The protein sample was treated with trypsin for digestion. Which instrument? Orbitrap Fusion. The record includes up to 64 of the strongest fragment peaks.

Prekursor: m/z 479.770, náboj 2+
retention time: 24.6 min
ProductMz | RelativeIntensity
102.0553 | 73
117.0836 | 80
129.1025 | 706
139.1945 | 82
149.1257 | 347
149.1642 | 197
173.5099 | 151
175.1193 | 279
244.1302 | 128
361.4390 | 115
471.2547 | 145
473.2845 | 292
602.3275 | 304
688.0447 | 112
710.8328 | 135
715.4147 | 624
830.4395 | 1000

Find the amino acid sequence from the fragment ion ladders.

Charge 2+ and m/z 479.770 put the neutral mass of the precursor at 957.525 Da.

Stepping through the y ions from the C-terminus, beginning from water plus a proton (19.018):
y1 175.1193: +156.1015 = R
y(n) 473.2845: +298.1652 = residues not identified by this step
y(n) 602.3275: +129.0430 = E
y(n) 715.4147: +113.0872 = L/I
y(n) 830.4395: +115.0248 = D
From the final y ion to the whole peptide (MH+): 128.09 = K

What the steps support is KDLE[298.1652 Da]R; they leave the rest open. Leu and Ile weigh the same, so both are written L.

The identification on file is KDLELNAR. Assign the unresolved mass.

LNA accounts for the 298.1652 gap (calc. 298.164).
The whole peptide comes to 957.524 Da, against 957.525 measured.

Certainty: confident, 99%
Marked peaks: {"830.4395": "y(7)", "715.4147": "y(6)", "602.3275": "y(5)", "473.2845": "y(4)", "175.1193": "y(1)", "471.2547": "parent-NH3 2+", "244.1302": "b(2)", "102.0553": "Imm-E"}